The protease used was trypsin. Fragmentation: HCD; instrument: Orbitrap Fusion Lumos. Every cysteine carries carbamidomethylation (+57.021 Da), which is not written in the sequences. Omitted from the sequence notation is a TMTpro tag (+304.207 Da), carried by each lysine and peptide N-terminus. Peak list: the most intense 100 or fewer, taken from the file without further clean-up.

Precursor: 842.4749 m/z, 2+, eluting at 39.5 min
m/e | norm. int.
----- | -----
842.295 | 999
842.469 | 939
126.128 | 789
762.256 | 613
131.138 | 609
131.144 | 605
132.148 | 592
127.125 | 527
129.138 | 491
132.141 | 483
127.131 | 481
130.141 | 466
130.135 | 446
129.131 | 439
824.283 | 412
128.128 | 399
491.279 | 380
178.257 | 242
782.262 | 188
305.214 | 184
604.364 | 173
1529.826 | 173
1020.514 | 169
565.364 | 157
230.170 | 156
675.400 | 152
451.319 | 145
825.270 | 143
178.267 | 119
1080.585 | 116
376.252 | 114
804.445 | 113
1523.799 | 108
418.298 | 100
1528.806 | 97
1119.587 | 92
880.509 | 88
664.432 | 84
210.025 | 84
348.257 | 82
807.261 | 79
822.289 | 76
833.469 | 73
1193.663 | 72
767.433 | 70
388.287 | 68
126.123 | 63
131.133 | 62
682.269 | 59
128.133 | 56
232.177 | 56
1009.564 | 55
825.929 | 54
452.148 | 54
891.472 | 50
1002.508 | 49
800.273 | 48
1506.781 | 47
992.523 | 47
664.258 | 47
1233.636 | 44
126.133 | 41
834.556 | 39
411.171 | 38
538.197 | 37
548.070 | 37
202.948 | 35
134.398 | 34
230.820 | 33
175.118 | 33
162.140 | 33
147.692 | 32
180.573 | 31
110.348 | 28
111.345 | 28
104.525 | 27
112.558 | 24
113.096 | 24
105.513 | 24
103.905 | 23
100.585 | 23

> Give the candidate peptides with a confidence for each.
ADIAESQ(+0.98)VNK [very high]

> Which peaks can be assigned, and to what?
ion	m/z
y1	451.319
y2	565.364
y3	664.432
y5	880.509
y7	1080.585
y8	1193.663
b1	376.252
b2	491.279
b3	604.364
b4	675.400
b5	804.445
b6	891.472
b7	1020.514
b8	1119.587
b9	1233.636
y6-NH3	992.523
b7-H2O	1002.508
a1	348.257
parent-H2O++	833.469
tag ion	305.214
reporter ion	126.123
reporter ion	126.128
reporter ion	126.133
reporter ion	127.125
reporter ion	127.131
reporter ion	128.128
reporter ion	128.133
reporter ion	129.131
reporter ion	129.138
reporter ion	130.135
reporter ion	130.141
reporter ion	131.133
reporter ion	131.138
reporter ion	131.144
reporter ion	132.141
reporter ion	132.148